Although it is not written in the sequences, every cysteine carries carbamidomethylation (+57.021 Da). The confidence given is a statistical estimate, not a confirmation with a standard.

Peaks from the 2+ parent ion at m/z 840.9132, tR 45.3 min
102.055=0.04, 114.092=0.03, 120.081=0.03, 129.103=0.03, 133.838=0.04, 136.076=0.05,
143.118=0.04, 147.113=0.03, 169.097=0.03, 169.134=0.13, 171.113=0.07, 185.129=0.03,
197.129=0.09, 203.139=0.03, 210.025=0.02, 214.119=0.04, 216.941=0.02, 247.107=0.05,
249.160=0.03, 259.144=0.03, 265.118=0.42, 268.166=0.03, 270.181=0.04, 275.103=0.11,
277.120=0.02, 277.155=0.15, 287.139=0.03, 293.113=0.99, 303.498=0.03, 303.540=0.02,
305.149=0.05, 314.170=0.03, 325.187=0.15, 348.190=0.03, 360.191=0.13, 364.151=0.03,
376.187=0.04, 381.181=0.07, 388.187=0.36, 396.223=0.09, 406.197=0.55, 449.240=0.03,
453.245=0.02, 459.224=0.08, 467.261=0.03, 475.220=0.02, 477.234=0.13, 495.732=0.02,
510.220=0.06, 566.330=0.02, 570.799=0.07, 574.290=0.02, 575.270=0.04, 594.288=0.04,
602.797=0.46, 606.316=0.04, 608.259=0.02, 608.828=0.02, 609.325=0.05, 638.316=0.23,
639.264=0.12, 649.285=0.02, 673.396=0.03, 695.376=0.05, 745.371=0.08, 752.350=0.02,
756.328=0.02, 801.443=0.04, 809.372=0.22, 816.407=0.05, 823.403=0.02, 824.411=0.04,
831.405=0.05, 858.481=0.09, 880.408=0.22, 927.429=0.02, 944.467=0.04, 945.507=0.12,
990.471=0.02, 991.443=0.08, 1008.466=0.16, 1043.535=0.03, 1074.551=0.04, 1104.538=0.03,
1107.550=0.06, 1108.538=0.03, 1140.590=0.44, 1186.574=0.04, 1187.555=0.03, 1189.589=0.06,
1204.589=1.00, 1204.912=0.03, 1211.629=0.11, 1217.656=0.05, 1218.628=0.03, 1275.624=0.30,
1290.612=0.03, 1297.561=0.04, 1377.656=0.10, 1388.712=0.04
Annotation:
- 147.113: y1
- 381.181: y3
- 510.220: y4
- 639.264: y5
- 752.350: y6
- 809.372: y7
- 880.408: y8
- 1008.466: y9
- 1204.589: y11
- 602.797: y11++
- 1275.624: y12
- 638.316: y12++
- 1388.712: y13
- 293.113: b2
- 406.197: b3
- 477.234: b4
- 574.290: b5
- 129.103: y1-H2O
- 277.120: y2-NH3
- 364.151: y3-NH3
- 575.270: y5-CH4SO
- 745.371: y7-CH4SO
- 816.407: y8-CH4SO
- 944.467: y9-CH4SO
- 991.443: y9-NH3
- 495.732: y9-H2O++
- 1043.535: y10-CH4SO
- 1140.590: y11-CH4SO
- 1186.574: y11-H2O
- 1187.555: y11-NH3
- 570.799: y11-CH4SO++
- 594.288: y11-NH3++
- 1211.629: y12-CH4SO
- 606.316: y12-CH4SO++
- 275.103: b2-H2O
- 388.187: b3-H2O
- 459.224: b4-H2O
- 102.055: a1
- 265.118: a2
- 449.240: a4
- 143.118: GI-CO internal
- 169.097: AP internal
- 169.134: PV-CO internal
- 171.113: GI internal
- 185.129: IA internal
- 197.129: PV internal
- 249.160: YI-CO internal
- 268.166: APV internal
- 277.155: YI internal
- 325.187: PVQ internal
- 348.190: YIA internal
- 396.223: APVQ internal
- 453.245: PVQAG internal
- 566.330: PVQAGI internal
- 136.076: Y immonium
Top candidate: EYIAPVQAGIEESM[+15.9949]K
P(correct): 99%
Modifications: oxidation on M14
Formula: C73H117N17O26S
Precursor error: +2.5 ppm
Matched intensity: 81%
Cleavages seen: 12 of 14
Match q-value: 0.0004
Order not shown by the fragments: E1-Y2, S13-M14

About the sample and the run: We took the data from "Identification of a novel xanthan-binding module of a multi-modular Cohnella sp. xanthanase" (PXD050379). Species of origin: Cohnella sp. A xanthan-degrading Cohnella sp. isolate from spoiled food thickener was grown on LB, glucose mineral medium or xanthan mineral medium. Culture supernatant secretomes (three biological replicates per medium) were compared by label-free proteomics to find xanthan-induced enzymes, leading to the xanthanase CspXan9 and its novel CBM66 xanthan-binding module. The protease here was trypsin. Acquired on Q Exactive HF with HCD.